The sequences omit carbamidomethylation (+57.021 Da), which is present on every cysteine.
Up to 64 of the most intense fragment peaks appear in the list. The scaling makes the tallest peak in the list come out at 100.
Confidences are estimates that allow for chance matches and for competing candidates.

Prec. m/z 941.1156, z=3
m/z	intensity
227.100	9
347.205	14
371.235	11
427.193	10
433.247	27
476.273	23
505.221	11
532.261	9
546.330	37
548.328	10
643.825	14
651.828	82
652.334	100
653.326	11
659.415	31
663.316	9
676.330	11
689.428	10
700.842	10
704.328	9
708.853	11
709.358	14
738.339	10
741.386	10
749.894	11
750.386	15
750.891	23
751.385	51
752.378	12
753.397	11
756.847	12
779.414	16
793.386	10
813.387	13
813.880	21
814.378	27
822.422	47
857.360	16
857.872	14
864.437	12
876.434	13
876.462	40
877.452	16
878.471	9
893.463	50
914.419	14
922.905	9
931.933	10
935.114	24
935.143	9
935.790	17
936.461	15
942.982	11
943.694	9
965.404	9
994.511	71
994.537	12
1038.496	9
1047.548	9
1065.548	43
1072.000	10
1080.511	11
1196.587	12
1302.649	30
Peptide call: EKLCYVALDFEQEMATAASTSSLEK - 0.99
Modifications: only the fixed ones | Chemical formula: C121H193N29O44S2 | Bond coverage: 12 of 24 | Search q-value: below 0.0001
Fragment assignments: 476.27 -> y4, 751.39 -> y7, 822.42 -> y8, 893.46 -> y9, 994.51 -> y10, 1065.55 -> y11, 1196.59 -> y12, 663.32 -> y13++, 922.91 -> y17++, 371.24 -> b3, 793.39 -> b6, 864.44 -> b7, 813.39 -> b13++, 914.42 -> b15++, 876.43 -> y9-NH3, 1047.55 -> y11-H2O, 935.11 -> prec-H2O+++

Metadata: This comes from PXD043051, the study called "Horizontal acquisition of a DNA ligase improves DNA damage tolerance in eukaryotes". The material is from Adineta vaga. Proteins were digested with trypsin. MS used: timsTOF Pro.